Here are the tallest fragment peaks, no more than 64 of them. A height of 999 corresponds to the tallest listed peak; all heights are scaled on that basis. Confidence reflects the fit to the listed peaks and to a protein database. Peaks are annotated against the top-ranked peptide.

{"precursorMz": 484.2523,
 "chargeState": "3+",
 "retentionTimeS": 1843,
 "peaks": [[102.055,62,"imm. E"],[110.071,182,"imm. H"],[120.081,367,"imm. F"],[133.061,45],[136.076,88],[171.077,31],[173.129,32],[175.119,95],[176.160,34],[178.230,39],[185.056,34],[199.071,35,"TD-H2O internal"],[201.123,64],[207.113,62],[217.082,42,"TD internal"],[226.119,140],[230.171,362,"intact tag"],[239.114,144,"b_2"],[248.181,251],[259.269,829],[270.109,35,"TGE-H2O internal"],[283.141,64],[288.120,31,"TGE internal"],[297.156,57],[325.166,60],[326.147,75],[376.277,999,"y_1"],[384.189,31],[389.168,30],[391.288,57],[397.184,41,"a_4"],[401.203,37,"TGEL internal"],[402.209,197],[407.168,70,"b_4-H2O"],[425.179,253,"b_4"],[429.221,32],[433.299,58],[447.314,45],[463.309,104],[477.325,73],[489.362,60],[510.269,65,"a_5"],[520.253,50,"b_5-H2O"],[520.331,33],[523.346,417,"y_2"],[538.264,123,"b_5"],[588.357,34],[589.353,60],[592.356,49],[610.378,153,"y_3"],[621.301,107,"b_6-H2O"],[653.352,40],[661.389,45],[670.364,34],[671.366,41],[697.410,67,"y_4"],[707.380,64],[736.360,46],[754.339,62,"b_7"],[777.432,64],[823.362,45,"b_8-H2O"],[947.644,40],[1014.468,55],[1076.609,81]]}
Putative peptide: HTGELTDSSFK[+229.1629]
Estimated confidence: 0.99
Close rivals: none
Monoisotopic mass: 1449.7303 Da; Precursor mass error: +3.3 ppm; Backbone bonds with an ion: 7 of 10; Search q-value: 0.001; Source protein: S-adenosylmethionine:tRNA ribosyltransferase-isomerase (queA, O32054); Position in protein: 34-44; Measured neutral mass: 1449.735 Da; Residues whose order the peaks leave open: H1-T2, G3-E4, T6-D7

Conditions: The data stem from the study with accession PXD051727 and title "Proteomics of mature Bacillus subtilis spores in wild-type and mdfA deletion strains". Organism of origin: Bacillus subtilis PY79. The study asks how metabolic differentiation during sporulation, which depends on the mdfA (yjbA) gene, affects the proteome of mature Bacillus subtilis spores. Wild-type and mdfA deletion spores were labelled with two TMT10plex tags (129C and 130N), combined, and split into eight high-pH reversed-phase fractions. Sample conditions: strain: PY79; material: mature spores; extract: high pH reversed-phase peptide fraction; fraction: 1. Protease used: trypsin. These spectra were measured on Orbitrap Fusion.